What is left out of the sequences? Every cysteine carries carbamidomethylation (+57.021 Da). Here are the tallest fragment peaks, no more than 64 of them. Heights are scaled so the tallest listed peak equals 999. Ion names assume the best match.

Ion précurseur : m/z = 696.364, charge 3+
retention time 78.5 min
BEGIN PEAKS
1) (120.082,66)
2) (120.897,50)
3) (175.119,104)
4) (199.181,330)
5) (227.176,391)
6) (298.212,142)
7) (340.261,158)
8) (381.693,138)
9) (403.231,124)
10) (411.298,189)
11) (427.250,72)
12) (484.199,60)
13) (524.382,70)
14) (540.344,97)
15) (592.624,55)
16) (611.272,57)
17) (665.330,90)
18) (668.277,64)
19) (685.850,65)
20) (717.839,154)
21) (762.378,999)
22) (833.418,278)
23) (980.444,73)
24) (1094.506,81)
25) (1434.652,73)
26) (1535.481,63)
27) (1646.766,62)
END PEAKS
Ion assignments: {"y1": 175.119, "y3": 403.231, "y5": 665.330, "y6": 762.378, "y6^2+": 381.693, "y7": 833.418, "y8": 980.444, "y9": 1094.506, "y13^2+": 717.839, "b2": 227.176, "b3": 340.261, "b4": 411.298, "b5": 524.382, "a2": 199.181, "LLA internal": 298.212, "Imm-F": 120.082}
Plausible peptides: {"LLLAIEPTAANM(+15.99)APFDLDR": "high, 99%"}
Modified residues: oxidation on M12
Molecular formula: C93H151N23O29S
Theoretical neutral mass: 2086.0769 Da
Matched intensity: 83%
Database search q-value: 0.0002
Protein: DNA, SC001 (AO090001000406, Q2UND8)

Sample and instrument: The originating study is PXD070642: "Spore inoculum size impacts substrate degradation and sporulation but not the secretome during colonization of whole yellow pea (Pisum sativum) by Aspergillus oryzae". Organisms in this study: Lathyrus oleraceus and Aspergillus oryzae RIB40. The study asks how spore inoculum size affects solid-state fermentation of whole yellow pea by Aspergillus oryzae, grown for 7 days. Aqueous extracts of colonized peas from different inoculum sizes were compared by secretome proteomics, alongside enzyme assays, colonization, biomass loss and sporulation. Conditions of this sample: material: aqueous extract of colonized pea; time: 7 days; medium: whole yellow pea (solid-state fermentation). Proteolysis was carried out with trypsin. Instrument for these spectra: Orbitrap Exploris 480.